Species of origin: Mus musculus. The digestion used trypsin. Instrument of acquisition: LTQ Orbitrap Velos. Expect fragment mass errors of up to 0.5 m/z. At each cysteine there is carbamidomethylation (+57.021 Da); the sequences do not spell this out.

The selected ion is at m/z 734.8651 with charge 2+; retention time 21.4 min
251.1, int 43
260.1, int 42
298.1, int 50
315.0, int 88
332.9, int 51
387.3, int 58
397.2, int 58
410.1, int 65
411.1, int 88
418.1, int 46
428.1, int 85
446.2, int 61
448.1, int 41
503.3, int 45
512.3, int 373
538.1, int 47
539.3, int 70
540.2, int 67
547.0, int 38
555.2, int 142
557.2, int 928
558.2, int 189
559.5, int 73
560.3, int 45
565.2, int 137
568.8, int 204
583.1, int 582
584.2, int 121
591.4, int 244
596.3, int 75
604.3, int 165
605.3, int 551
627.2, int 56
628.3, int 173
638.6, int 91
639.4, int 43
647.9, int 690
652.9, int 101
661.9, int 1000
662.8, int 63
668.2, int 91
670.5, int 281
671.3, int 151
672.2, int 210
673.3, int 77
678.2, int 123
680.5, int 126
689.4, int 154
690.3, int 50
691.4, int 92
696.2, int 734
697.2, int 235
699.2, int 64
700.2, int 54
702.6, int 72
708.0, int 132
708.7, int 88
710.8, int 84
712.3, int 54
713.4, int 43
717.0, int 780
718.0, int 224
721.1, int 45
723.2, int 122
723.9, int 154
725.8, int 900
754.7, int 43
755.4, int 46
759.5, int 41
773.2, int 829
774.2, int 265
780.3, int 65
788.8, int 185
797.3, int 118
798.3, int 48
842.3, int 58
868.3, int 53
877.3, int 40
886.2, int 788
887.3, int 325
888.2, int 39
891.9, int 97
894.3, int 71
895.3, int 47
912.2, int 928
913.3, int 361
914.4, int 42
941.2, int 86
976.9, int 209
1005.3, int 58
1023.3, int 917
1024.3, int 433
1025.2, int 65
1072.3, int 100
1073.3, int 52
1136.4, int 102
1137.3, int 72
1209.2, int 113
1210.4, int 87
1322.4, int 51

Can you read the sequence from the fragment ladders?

A neutral mass of 1467.716 Da follows from the precursor at m/z 734.8651 with charge 2+.

In the y series, reading runs from the C-terminus and begins at water plus a proton (19.018):
y2 260.1: +241.1 = a gap (could be K/Q + L/I, in either order)
y3 397.2: +137.1 = H
y4 557.2: +160.0 = C(+57.02)
y5 672.2: +115.0 = D
y6 773.2: +101.0 = T
y7 886.2: +113.0 = L/I
y8 1023.3: +137.1 = H
y9 1136.4: +113.1 = L/I
Subtract the last y ion from the whole peptide (MH+): 332.3 = a gap of unknown composition

Reading from the N-terminal end, the b series starts at a proton (1.007):
b? 332.9: +331.9 = a gap of unknown composition
b? 446.2: +113.3 = L/I
b? 583.1: +136.9 = H
b? 696.2: +113.1 = L/I
b? 797.3: +101.1 = T
b? 912.2: +114.9 = D
b? 1072.3: +160.1 = C(+57.02)
b? 1209.2: +136.9 = H
b? 1322.4: +113.2 = L/I
How far from the last b ion to MH+ minus water? 128.3 = K/Q

These steps get as far as [gap 331.9]LHLTDCHL(K/Q), leaving the gaps open. L is written for L/I.

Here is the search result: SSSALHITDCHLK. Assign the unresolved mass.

SSSA accounts for the 331.9 gap (calc. 332.133).
The peptide's calculated mass is 1467.714 Da.

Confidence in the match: 99%
Matched peaks:
- 260.1: y2
- 397.2: y3
- 557.2: y4
- 672.2: y5
- 773.2: y6
- 886.2: y7
- 1023.3: y8
- 512.3: y8++
- 1136.4: y9
- 568.8: y9++
- 604.3: y10++
- 647.9: y11++
- 691.4: y12++
- 332.9: b4
- 446.2: b5
- 583.1: b6
- 696.2: b7
- 797.3: b8
- 912.2: b9
- 1072.3: b10
- 1209.2: b11
- 605.3: b11++
- 1322.4: b12
- 661.9: b12++
- 868.3: y7-H2O
- 1005.3: y8-H2O
- 315.0: b4-H2O
- 428.1: b5-H2O
- 565.2: b6-H2O
- 678.2: b7-H2O
- 894.3: b9-H2O
- 418.1: a5
- 555.2: a6
- 668.2: a7
- 725.8: parent-H2O++
- 558.2: y4 M+1
- 584.2: b6 M+1
- 673.3: y5 M+1
- 697.2: b7 M+1
- 774.2: y6 M+1
- 798.3: b8 M+1
- 887.3: y7 M+1
- 895.3: b9-H2O M+1
- 913.3: b9 M+1
- 1024.3: y8 M+1
- 1073.3: b10 M+1
- 1137.3: y9 M+1
- 1210.4: b11 M+1